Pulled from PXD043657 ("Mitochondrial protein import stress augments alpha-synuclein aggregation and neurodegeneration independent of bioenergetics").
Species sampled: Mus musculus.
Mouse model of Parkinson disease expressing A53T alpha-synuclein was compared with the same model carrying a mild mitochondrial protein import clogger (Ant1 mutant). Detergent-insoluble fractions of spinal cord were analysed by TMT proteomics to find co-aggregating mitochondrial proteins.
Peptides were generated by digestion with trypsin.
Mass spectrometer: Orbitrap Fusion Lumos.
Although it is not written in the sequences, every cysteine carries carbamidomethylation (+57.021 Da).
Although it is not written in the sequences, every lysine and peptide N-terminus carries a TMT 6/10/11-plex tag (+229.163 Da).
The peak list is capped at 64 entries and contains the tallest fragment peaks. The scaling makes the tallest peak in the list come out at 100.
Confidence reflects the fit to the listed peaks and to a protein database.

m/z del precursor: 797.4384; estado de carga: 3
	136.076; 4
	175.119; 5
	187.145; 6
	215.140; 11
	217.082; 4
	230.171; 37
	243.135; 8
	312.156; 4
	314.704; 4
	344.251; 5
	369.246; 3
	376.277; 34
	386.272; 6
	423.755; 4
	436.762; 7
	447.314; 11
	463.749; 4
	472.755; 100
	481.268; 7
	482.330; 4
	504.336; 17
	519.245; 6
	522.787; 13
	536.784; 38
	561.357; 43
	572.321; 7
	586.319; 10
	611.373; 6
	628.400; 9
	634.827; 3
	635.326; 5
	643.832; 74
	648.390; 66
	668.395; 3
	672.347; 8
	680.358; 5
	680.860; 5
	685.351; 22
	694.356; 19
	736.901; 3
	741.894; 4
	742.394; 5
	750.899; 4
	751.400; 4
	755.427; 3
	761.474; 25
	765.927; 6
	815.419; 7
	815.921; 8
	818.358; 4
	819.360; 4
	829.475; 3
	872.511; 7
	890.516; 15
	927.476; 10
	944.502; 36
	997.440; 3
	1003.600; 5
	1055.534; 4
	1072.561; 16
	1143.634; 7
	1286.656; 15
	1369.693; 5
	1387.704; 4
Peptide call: RIEGSGDQVDTLELSGGAK
Confidence in the match: 0.99
Share of listed intensity explained: 87%
Bonds covered: 15 of 18
From protein: Dynamin-3 (Dnm3, Q8BZ98)
Organism: Mus musculus
Precursor neutral mass: 2389.293 Da
Order not fixed by the main ion series: I2-E3, G4-G6
Peak annotations:
187.145	TL-CO internal
215.140	TL internal
217.082	DT internal
230.171	intact tag
243.135	IE internal
314.704	b3++
376.277	y1
386.272	b1
447.314	y2
463.749	b7-H2O++
472.755	b7++
482.330	b2-NH3
504.336	y3
536.784	b8++
561.357	y4
586.319	b9++
611.373	b3-NH3
628.400	b3
634.827	b10-H2O++
635.326	b10-H2O++ iso1
643.832	b10++
648.390	y5
668.395	b4-NH3
685.351	b11-H2O++
694.356	b11++
741.894	b12-H2O++
742.394	b12-H2O++ iso1
750.899	b12++
751.400	b12++ iso1
755.427	b5-NH3
761.474	y6
815.419	b13++
815.921	b13++ iso1
829.475	b6
872.511	y7-H2O
890.516	y7
927.476	b7-NH3
944.502	b7
1003.600	y8
1055.534	b8-NH3
1072.561	b8
1286.656	b10
1369.693	b11-H2O
1387.704	b11